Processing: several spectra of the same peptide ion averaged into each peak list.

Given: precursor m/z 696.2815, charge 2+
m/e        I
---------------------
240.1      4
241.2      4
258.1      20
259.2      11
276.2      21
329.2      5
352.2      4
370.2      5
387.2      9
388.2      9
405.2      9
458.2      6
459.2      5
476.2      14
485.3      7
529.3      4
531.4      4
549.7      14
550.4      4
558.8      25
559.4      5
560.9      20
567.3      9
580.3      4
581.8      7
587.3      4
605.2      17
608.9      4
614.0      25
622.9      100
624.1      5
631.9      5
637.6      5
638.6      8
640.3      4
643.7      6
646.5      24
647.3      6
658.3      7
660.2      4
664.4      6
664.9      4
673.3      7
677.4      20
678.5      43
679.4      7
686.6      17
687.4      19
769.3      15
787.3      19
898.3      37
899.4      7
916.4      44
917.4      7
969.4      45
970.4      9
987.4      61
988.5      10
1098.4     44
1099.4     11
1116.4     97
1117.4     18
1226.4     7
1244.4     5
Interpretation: ENEREEEAEQE (prob. 0.99)
PTMs: none
Intensity explained: 66%
Bonds covered: 7 of 10
Organism: Rattus norvegicus
Assignments: 622.9: b10++ or y10-H2O++, 1116.4: b9+, 987.4: b8+, 969.4: b8-H2O+, 1098.4: b9-H2O+, 916.4: b7+, 898.3: b7-H2O+, 558.8: b9++, 276.2: y2+, 258.1: y2-H2O+, 687.4: prec-H2O++, 787.3: b6+, 1117.4: b9+ isotope, 605.2: y5+, 769.3: b6-H2O+, 476.2: y4+, 988.5: b8+ isotope, 387.2: y3-H2O+, 405.2: y3+, 917.4: b7+ isotope, 658.3: b5+, 1226.4: b10-H2O+, 458.2: y4-H2O+, 631.9: y10++, 529.3: b4+, 587.3: y5-H2O+, 640.3: b5-H2O+

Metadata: Sample species: Rattus norvegicus. Ions fragmented via CID. Expect fragment mass errors of up to 0.5 m/z.